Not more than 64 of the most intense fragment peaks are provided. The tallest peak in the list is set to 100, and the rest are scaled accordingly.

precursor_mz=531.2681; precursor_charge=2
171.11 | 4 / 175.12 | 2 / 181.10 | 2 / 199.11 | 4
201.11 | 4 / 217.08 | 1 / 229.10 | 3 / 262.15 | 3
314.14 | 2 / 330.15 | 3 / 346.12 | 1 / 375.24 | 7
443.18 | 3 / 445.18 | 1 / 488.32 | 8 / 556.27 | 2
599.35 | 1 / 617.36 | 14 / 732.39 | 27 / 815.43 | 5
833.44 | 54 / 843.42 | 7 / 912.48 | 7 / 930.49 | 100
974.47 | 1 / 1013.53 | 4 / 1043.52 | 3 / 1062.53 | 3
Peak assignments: 175.12 y1, 262.15 y2, 375.24 y3, 488.32 y4, 617.36 y5, 732.39 y6, 833.44 y7, 930.49 y8, 229.10 b2, 330.15 b3, 445.18 b4, 599.35 y5-H2O, 815.43 y7-H2O, 912.48 y8-H2O, 201.11 a2, 171.11 PT-CO internal, 181.10 PT-H2O internal, 199.11 PT internal, 217.08 TD internal, 314.14 PTD internal, 346.12 TDE internal, 443.18 PTDE internal, 556.27 PTDEI internal
Likeliest peptide: MPTDEIISR
ID confidence: 99%
Mods: none
Calculated monoisotopic mass: 1060.5223 Da
Precursor mass error: -0.6 ppm
Share of listed intensity explained: 94%
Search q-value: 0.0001
Residues whose order the peaks leave open: none

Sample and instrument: The study's record names Spodoptera frugiperda and Trichoplusia ni. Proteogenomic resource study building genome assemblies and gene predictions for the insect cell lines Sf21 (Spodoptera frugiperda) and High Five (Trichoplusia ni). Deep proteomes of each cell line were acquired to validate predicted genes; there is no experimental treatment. The sample: strain: High Five; material: cells; extract: tryptic peptides, high pH reversed-phase prefractionated; method: MaxQuant Andromeda peak list, HCD FTMS. Cleaved with trypsin. Processing: isotope clusters collapsed and converted to charge 1; other peaks left as measured.